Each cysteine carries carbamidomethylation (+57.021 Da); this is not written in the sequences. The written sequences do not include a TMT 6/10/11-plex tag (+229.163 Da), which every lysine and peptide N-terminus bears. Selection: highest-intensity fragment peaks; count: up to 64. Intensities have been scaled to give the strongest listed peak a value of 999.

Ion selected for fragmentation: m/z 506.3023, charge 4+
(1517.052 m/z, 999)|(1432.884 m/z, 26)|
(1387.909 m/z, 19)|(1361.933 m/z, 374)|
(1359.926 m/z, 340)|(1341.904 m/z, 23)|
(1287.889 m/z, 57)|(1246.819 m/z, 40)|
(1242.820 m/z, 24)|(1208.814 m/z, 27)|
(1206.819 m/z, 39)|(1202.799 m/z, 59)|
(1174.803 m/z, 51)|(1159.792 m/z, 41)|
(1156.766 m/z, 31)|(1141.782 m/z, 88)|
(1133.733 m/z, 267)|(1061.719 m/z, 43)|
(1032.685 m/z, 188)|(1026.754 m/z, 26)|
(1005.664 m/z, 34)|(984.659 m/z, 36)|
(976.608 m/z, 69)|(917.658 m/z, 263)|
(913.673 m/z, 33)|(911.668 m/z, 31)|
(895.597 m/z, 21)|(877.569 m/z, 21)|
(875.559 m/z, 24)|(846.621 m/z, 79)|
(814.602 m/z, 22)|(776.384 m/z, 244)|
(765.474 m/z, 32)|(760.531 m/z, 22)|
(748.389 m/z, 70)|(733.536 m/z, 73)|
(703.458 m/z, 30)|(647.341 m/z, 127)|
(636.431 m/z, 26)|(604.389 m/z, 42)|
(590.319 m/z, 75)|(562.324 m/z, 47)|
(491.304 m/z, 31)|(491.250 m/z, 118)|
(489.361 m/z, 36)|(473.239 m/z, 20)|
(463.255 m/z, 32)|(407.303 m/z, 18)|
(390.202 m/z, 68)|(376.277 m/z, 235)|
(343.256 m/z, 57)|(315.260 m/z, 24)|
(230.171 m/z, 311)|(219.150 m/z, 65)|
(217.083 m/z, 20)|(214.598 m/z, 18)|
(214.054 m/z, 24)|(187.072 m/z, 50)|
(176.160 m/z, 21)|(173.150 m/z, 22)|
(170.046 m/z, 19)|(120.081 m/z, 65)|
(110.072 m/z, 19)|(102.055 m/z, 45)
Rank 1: CTVGEITDALKK (prob. 99%)
Monoisotopic mass: 2021.1799 Da | Precursor mass error: +0.1 ppm | Cleavages seen: 11 of 11 | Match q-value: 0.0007 | Species: Homo sapiens | Neutral mass: 2021.180 Da | Stretches of unproven order: none
Marked peaks:
  102.055 imm. E
  230.171 tag ion
  376.277 y1+
  390.202 b1+
  463.255 a2+
  473.239 b2-H2O+
  491.250 b2+
  562.324 a3+
  590.319 b3+
  647.341 b4+
  733.536 y2+
  748.389 a5+
  776.384 b5+
  846.621 y3+
  917.658 y4+
  1032.685 y5+
  1133.733 y6+
  1246.819 y7+
  1432.884 y9+

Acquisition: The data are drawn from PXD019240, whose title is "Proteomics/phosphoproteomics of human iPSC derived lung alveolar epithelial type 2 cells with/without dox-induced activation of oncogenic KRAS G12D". This sample is of Homo sapiens origin. Sample conditions: strain: iPSC line with NKX2-1 GFP and SFTPC tdTomato reporters; material: iPSC-derived alveolar epithelial type 2 cells; genotype: doxycycline-inducible KRAS G12D in AAVS1; extract: whole proteome; tmt mix: doxycycline vs vehicle. Digestion enzyme: trypsin. Mass spectrometer: Q Exactive HF-X. Processing: isotope clusters collapsed and converted to charge 1; other peaks left as measured.